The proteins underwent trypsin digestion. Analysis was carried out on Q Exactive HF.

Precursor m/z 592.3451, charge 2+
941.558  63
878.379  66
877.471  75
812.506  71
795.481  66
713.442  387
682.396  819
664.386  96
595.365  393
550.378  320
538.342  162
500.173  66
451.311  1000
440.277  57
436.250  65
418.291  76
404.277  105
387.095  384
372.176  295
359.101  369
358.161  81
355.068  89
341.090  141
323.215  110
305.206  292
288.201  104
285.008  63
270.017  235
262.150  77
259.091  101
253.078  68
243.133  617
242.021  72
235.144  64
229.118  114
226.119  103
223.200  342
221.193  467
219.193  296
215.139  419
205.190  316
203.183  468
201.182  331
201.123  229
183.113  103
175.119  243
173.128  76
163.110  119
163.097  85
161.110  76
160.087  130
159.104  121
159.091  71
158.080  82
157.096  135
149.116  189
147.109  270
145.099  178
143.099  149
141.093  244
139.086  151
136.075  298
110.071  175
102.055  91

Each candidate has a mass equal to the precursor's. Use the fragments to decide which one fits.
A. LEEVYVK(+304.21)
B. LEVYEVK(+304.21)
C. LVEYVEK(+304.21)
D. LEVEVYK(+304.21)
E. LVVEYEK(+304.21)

LEEVYVK(+304.21), candidate A.

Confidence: firm, 98%
Assigned peaks: 102.055 = Imm-E | 136.075 = Imm-Y | 215.139 = a2+ | 243.133 = b2+ | 305.206 = tag ion | 372.176 = b3+ | 451.311 = y1+ | 550.378 = y2+ | 713.442 = y3+ | 795.481 = y4-NH3+ | 812.506 = y4+ | 941.558 = y5+